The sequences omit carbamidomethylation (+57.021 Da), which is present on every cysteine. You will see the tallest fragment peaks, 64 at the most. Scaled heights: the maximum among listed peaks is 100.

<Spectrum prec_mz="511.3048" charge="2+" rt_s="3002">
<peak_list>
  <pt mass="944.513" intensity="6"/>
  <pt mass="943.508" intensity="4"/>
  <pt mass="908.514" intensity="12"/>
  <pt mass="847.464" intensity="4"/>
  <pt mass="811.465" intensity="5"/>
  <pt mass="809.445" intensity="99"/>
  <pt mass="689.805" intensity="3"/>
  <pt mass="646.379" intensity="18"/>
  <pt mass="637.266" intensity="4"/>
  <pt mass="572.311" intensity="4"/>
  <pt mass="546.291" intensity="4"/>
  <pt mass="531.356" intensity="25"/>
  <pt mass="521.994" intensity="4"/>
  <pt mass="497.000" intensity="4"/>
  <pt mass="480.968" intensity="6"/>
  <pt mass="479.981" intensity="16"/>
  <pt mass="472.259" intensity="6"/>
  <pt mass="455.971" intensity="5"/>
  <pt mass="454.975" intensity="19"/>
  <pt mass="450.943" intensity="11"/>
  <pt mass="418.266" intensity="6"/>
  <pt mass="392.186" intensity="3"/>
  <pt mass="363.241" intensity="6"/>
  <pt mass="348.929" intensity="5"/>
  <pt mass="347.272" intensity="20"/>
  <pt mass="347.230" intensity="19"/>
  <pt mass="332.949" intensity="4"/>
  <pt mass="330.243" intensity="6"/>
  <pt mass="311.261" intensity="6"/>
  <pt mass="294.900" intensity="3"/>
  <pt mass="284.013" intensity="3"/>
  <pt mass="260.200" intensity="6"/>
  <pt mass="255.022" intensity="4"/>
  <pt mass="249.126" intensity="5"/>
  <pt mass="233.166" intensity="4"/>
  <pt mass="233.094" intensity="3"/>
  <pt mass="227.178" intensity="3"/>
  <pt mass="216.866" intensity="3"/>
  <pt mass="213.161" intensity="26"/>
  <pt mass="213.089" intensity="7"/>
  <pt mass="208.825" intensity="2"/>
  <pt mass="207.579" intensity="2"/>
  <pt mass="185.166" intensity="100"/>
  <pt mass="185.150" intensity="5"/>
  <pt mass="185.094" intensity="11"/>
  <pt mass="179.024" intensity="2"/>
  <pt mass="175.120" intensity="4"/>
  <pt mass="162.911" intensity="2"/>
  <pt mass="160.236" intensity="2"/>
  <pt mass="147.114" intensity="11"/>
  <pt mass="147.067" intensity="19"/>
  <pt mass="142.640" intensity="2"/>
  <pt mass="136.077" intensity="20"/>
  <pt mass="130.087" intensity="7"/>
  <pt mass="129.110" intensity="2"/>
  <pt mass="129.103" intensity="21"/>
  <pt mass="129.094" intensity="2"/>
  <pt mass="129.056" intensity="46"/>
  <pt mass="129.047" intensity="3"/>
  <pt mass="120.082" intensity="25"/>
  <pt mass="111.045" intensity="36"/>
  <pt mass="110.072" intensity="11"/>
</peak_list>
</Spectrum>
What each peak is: 129.10 y1-H2O, 130.09 y1-NH3, 136.08 immonium Y, 147.11 y1, 185.17 a2, 213.16 b2, 260.20 y2, 347.23 y3, 392.19 internal YDL, 418.27 y4, 531.36 y5, 646.38 y6, 809.45 y7, 908.51 y8
Ranked matches:
  LVYDLASLK | confident, 99%
Mods: none
Calculated monoisotopic mass: 1020.5855 Da
Precursor error: +9.3 ppm
Cleavages seen: 8 of 8
Source protein: E3 ubiquitin-protein ligase RNF25 (RNF25, Q96BH1)
Protein positions: 205-213
Species: Homo sapiens
Order taken from the database: none

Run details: Sample from Homo sapiens. Fragmented by HCD.